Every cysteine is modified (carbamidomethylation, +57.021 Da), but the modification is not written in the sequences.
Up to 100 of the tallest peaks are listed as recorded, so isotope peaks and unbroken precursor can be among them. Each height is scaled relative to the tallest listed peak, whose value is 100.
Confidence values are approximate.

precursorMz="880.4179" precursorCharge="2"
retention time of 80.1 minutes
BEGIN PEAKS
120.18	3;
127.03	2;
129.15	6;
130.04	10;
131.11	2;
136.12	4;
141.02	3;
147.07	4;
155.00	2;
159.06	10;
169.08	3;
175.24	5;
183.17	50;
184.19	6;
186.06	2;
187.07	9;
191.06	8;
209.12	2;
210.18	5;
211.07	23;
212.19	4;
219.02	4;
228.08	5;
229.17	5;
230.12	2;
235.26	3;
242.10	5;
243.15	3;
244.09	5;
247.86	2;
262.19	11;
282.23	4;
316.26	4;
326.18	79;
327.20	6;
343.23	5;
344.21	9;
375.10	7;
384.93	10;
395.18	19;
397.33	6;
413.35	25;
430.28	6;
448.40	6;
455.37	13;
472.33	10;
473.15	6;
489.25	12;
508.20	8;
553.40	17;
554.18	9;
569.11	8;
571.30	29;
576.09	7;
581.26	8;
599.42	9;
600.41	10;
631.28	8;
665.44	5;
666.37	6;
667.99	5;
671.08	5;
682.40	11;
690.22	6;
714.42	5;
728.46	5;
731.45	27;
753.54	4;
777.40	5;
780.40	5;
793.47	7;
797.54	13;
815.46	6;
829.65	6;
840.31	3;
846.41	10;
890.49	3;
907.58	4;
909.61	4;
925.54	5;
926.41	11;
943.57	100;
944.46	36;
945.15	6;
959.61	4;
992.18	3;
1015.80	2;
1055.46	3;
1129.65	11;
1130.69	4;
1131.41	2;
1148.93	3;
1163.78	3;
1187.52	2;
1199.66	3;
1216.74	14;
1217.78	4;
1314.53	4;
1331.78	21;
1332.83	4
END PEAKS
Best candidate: FAPLDSWPDNQNLDK, 99%
Modifications: none
Share of listed intensity explained: 37%
Bond coverage: 10 of 14
Stretches of unproven order: F1-P3, N10-Q11, N12-L13
Fragment matches: 129.15 y1-18, 130.04 y1-17, 147.07 y1, 159.06 immonium W, 191.06 a2, 262.19 y2, 316.26 b3, 472.33 y4-17 or y8^2+, 489.25 y4, 599.42 y5-18, 631.28 b6, 731.45 y6, 846.41 y7, 925.54 y8-18, 926.41 y8-17, 943.57 y8, 944.46 y8 isotope, 1129.65 y9, 1130.69 y9 isotope, 1199.66 y10-17, 1216.74 y10, 1217.78 y10 isotope, 1331.78 y11, 1332.83 y11 isotope

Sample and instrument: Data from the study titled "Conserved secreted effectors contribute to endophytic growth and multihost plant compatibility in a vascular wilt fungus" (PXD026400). Sample organism: Fusarium oxysporum f. sp. lycopersici 4287. Experimental condition: strain: 4287; extract: secreted proteins, 3 kDa cutoff concentrate, in-gel trypsin digest. Protein cleavage by trypsin. Instrument = LTQ Orbitrap Elite. Low-resolution MS/MS; allow 0.5 m/z on fragment masses.